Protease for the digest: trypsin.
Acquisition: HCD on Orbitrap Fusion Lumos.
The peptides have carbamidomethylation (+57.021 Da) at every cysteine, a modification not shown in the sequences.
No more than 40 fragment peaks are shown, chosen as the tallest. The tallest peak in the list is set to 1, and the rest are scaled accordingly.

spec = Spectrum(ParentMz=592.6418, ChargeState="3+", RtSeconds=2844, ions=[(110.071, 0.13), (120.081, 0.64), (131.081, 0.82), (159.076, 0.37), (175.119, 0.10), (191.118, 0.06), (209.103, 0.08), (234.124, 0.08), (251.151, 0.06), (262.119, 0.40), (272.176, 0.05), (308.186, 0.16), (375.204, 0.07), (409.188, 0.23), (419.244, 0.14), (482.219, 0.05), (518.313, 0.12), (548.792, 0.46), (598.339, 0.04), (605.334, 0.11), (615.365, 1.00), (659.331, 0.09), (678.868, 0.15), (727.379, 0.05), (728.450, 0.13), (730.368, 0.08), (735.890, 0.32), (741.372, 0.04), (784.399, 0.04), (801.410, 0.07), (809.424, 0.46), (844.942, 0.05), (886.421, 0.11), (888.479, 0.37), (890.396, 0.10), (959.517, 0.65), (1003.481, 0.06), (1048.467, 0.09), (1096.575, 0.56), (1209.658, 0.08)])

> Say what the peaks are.
175.12: y1 +R, 419.24: y3 +ML, 518.31: y4 +V, 615.37: y5 +P, 308.19: y5++, 728.45: y6 +I, 888.48: y7 +C, 959.52: y8 +A, 1096.58: y9 +H, 548.79: y9++, 1209.66: y10 +I, 605.33: y10++, 678.87: y11++ +F, 735.89: y12++ +N, 809.42: y13++ +F, 844.94: y14++ +A, 159.08: b2 +SA, 1048.47: b9, 801.41: b14++, 598.34: y5-NH3, 727.38: y12-NH3++, 131.08: a2, 209.10: int. HA, 234.12: int. FN-CO, 251.15: int. IH, 262.12: int. FN, 375.20: int. NFI, 409.19: int. FNF, 482.22: int. IHAC, 110.07: imm(H), 120.08: imm(F)

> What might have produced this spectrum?
SAFNFIHACIPVMLR
Est. probability: 99%